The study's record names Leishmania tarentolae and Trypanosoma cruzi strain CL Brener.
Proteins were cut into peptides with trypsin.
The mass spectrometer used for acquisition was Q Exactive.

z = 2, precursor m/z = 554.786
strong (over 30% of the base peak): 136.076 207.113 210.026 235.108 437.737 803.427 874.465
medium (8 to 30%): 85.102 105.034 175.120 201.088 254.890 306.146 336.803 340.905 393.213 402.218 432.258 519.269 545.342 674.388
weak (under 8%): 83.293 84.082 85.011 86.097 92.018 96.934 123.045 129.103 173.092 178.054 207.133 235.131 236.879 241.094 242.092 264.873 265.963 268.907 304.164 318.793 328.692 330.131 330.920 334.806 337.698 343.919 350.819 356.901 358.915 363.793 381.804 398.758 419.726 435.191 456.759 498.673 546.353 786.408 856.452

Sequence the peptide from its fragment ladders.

With m/z 554.786 and charge 2+, the precursor has a neutral mass of 1107.557 Da.

Starting from water plus a proton (19.018), the y series reads from the C-terminus:
y1 175.120: +156.102 = R
y2 304.164: +129.044 = E
y3 432.258: +128.094 = K
y4 545.342: +113.084 = L/I
y5 674.388: +129.046 = E
y6 803.427: +129.039 = E
y7 874.465: +71.038 = A
From the last y ion to the whole peptide (MH+): 234.10 = a gap that could be A + Y, or F + S, or H + P

b series from the N-terminal end, starting value H+ (1.007):
b2 235.108: +234.101 = a gap that could be A + Y, or F + S, or H + P
b3 306.146: +71.038 = A
b4 435.191: +129.045 = E

From these steps alone: (234.101 Da)AEELKER. I and L are not distinguished.

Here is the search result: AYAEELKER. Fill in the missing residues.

234.101: AY, 234.100 by calculation
Whole peptide: calculated 1107.556 Da, measured 1107.557.

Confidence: 0.99
Peak annotations: y1 at 175.12 | y2 at 304.16 | y3 at 432.26 | y4 at 545.34 | y5 at 674.39 | y5++ at 337.70 | y6 at 803.43 | y6++ at 402.22 | y7 at 874.47 | y7++ at 437.74 | y8++ at 519.27 | b2 at 235.11 | b3 at 306.15 | b4 at 435.19 | y5-H2O++ at 328.69 | y6-NH3 at 786.41 | y6-H2O++ at 393.21 | y7-H2O at 856.45 | a2 at 207.11 | int AE-CO at 173.09 | int AE at 201.09 | int AEE at 330.13 | K-NH3 immonium at 84.08 | L/I immonium at 86.10 | Y immonium at 136.08